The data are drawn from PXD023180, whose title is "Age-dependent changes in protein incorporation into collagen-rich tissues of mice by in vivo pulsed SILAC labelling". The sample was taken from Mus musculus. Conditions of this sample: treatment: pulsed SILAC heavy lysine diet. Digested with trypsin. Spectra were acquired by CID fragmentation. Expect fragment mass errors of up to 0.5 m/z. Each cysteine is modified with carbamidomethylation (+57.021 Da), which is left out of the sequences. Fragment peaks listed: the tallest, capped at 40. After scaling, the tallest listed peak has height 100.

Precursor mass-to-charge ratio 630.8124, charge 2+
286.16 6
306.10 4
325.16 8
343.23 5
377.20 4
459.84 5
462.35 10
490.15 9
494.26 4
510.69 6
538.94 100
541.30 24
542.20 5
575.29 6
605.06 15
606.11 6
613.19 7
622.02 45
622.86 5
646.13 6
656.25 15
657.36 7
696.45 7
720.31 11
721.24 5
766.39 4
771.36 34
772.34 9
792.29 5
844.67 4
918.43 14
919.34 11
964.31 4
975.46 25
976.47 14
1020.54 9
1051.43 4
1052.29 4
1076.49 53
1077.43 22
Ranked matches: {"AITGFDDPFSGK[+6.0201]": "99%"}
Modifications: a heavy SILAC label on K12; Chemical formula: C51[13C]6H83N13O19; Cleavages seen: 8 of 11; From protein: Desmoplakin (Dsp, E9Q557); Neutral mass: 1259.610 Da; Order taken from the database: A1-I2, P8-F9, G11-K12
Fragment annotation: y10++ (538.94), y10+ (1076.49), precursor-H2O++ (622.02), y7+ (771.36), y9+ (975.46), y5+ (541.30), y10+ isotope (1077.43), y6+ (656.25), y9+ isotope (976.47), y8+ (918.43), b7+ (720.31), a5+ (462.35), b5+ (490.15), y7+ isotope (772.34), b4-H2O+ (325.16), y6+ isotope (657.36), b3+ (286.16), y5+ isotope (542.20), y8++ (459.84), b7+ isotope (721.24), b4+ (343.23), b9+ (964.31), b10+ (1051.43), y7-H2O++ (377.20)